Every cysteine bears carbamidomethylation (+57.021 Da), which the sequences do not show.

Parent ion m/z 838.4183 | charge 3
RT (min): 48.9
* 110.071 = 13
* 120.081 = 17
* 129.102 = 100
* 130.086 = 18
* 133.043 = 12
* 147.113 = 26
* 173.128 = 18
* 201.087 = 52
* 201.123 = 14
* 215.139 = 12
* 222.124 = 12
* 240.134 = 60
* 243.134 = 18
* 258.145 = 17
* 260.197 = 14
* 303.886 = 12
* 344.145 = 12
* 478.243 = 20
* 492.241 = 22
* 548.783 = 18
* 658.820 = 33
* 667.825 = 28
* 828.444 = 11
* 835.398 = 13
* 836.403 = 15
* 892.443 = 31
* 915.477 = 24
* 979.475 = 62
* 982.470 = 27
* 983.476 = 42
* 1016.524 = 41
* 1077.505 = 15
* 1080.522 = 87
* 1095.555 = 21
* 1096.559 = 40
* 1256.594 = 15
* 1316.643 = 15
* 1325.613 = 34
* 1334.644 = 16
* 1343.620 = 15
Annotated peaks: 147.113 -> y1 | 260.197 -> y2 | 892.443 -> y7 | 979.475 -> y8 | 1080.522 -> y9 | 258.145 -> b2 | 1334.644 -> b11 | 667.825 -> b11²⁺ | 129.102 -> y1-H2O | 130.086 -> y1-NH3 | 828.444 -> y7-CH4SO | 915.477 -> y8-CH4SO | 1016.524 -> y9-CH4SO | 240.134 -> b2-H2O | 1316.643 -> b11-H2O | 658.820 -> b11-H2O²⁺ | 344.145 -> int LDD | 492.241 -> int KSEF | 120.081 -> Imm-F
Hits:
1) EKSEFKLELDDVTSN[+0.9840]M[+15.9949]EQIIK	50%
2) EKSEFKLELDDVTSNM[+15.9949]EQ[+0.9840]IIK	35%
Localization is not certain.
Observed mass: 2512.233 Da

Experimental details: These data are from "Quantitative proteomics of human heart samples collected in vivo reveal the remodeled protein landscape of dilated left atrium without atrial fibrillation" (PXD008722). Origin (species): Homo sapiens. Sample conditions: material: right atrium biopsy; clinical group: mitral valve regurgitation; fraction: 2. Cleavage enzyme: trypsin. The spectra come from Q Exactive, and fragmentation was by HCD.